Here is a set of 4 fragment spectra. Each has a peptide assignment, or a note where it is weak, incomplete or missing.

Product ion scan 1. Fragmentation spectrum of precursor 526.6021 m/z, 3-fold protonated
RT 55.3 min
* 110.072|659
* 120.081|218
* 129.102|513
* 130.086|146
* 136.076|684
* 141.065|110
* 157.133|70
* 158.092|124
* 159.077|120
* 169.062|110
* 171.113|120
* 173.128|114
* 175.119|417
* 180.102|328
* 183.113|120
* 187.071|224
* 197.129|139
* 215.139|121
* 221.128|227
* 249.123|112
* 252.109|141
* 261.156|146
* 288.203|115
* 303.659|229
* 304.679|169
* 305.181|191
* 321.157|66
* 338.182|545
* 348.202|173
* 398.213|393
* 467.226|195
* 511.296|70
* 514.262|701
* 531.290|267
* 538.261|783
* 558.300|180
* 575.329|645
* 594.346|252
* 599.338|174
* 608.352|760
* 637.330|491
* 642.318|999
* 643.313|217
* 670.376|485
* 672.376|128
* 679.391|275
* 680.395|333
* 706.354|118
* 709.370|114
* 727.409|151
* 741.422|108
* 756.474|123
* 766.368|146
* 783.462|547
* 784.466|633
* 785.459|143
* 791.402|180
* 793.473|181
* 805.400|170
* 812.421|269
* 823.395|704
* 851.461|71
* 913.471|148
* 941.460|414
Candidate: RIEDQLGEVAEYR
Chance of being right: 99%
Source protein: Enolase (eno, Q8DTS9)
Fragment ions: 642.318 (b5), 538.261 (y4), 823.395 (y7), 514.262 (b4), 136.076 (Y immonium), 338.182 (y2), 637.330 (y5), 175.119 (y1), 941.460 (b8), 812.421 (b7), 467.226 (y3), 805.400 (y7-H2O), 913.471 (a8), 766.368 (y6), 158.092 (y1-NH3), 249.123 (b4-NH3(2+)), 321.157 (y2-NH3)

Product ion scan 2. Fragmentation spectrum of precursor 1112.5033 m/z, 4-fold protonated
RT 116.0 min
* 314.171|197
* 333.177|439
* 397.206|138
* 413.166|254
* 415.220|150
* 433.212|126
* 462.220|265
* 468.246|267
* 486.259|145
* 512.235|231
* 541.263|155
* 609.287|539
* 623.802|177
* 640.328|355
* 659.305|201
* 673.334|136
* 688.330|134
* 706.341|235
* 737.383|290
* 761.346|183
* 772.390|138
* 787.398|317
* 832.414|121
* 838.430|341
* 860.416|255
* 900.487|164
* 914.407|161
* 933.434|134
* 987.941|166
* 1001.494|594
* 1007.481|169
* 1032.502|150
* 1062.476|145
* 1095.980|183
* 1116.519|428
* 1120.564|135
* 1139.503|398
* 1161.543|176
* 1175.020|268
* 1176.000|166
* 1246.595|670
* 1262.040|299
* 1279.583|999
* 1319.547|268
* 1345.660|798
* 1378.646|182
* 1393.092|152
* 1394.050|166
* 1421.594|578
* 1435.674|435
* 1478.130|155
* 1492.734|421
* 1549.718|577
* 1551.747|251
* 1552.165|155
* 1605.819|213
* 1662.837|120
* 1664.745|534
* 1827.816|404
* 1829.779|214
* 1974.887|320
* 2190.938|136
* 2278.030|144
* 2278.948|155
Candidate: AIETAGYKPGEEVFLGFDC(+71.04)ASSEFYDNGVYDYTKFEGEK
Chance of being right: 90%
Source protein: Enolase (eno, Q8DTS9)
Fragment ions: 1279.583 (y10), 1345.660 (b13), 1246.595 (b12), 1001.494 (y8), 1421.594 (y24(2+)), 1549.718 (y13), 609.287 (y5), 1664.745 (y14), 333.177 (y3), 1435.674 (y12), 1116.519 (y9), 1492.734 (b14), 1827.816 (y15), 1139.503 (y19(2+)), 838.430 (y7), 1974.887 (y16), 1262.040 (y21(2+)), 737.383 (y6), 1319.547 (y22(2+)), 1175.020 (y20(2+)), 468.246 (b5-H2O), 462.220 (y4), 413.166 (internal-PGEE), 706.341 (b7), 512.235 (internal-PGEEV), 1605.819 (b15), 659.305 (internal-PGEEVF), 314.171 (b3), 1095.980 (y18(2+)), 1378.646 (y11), 623.802 (b12(2+)), 987.941 (y16(2+)), 914.407 (y15(2+)), 1478.130 (y25(2+)), 1393.092 (y23(2+)), 415.220 (b4), 486.259 (b5), 397.206 (b4-H2O), 673.334 (b13(2+)), 2190.938 (y18), 688.330 (b7-H2O), 1662.837 (b16)

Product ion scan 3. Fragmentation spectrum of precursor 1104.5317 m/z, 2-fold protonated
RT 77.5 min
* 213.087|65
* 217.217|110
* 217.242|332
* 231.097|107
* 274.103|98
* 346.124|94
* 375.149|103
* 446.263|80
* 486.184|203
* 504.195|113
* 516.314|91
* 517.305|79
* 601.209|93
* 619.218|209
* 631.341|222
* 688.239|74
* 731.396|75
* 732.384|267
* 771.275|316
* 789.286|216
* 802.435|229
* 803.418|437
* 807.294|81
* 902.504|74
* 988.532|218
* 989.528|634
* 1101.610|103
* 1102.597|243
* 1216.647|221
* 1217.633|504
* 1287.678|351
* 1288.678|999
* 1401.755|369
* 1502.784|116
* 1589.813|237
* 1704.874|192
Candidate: SGETEDSTIADISVATNAGQ(+0.98)IK
Chance of being right: 55%
Other candidates: SGETEDSTIADISVATN(+0.98)AGQIK (40%)
Source protein: Enolase (eno, Q8DTS9)
Fragment ions for the first candidate: 1288.678 (y13), 989.528 (y10), 1217.633 (y12), 803.418 (y8), 1401.755 (y14), 732.384 (y7), 1102.597 (y11), 1589.813 (y16), 631.341 (y6), 789.286 (b8-H2O), 619.218 (b6), 486.184 (b5-H2O), 1704.874 (y17), 1502.784 (y15), 504.195 (b5), 231.097 (internal-ET), 375.149 (b4), 274.103 (b3), 346.124 (internal-TED), 601.209 (b6-H2O), 807.294 (b8), 446.263 (y4), 517.305 (y5), 688.239 (b7-H2O), 902.504 (y9), 213.087 (internal-ET-H2O)

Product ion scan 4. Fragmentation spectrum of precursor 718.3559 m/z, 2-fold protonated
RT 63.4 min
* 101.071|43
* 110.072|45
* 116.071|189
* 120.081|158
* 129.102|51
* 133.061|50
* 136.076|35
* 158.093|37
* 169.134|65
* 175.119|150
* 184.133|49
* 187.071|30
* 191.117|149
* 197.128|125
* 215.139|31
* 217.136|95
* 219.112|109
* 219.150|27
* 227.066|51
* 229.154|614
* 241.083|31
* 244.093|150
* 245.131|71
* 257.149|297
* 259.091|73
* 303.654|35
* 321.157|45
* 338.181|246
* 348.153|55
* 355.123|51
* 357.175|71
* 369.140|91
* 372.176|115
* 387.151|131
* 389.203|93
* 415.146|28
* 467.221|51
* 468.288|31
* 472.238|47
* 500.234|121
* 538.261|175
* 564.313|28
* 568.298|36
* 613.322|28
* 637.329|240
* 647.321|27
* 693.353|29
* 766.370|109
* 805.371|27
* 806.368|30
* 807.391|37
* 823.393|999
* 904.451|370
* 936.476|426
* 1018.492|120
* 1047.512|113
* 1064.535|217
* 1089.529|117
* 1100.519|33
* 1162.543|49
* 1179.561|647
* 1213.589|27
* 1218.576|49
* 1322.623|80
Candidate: IE(+14.02)DQLGEVAEYR
Chance of being right: 90%
Source protein: Enolase (eno, Q8DTS9)
Fragment ions: 823.393 (y7), 1179.561 (y10), 229.154 (a2), 936.476 (y8), 257.149 (b2), 338.181 (y2), 637.329 (y5), 1064.535 (y9), 538.261 (y4), 175.119 (y1), 244.093 (internal-DQ), 387.151 (internal-E(+14.02)DQ), 500.234 (b4), 372.176 (b3), 1047.512 (y9-NH3), 766.370 (y6), 369.140 (internal-E(+14.02)DQ-H2O), 1322.623 (y11), 259.091 (internal-E(+14.02)D), 357.175 (internal-DQL), 467.221 (y3), 1162.543 (y10-NH3), 472.238 (a4), 321.157 (y2-NH3), 101.071 (Q immonium), 158.093 (y1-NH3), 136.076 (Y immonium), 241.083 (internal-E(+14.02)D-H2O), 806.368 (y7-NH3), 187.071 (internal-GE), 613.322 (b5)

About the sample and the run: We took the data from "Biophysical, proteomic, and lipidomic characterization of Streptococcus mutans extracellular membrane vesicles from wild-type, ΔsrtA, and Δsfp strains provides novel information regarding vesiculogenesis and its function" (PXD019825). Sample source (organism): Streptococcus mutans serotype C. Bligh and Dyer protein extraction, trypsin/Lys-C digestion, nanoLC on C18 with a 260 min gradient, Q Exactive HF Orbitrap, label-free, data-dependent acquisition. The digestion used trypsin. The spectra were recorded on Q Exactive HF.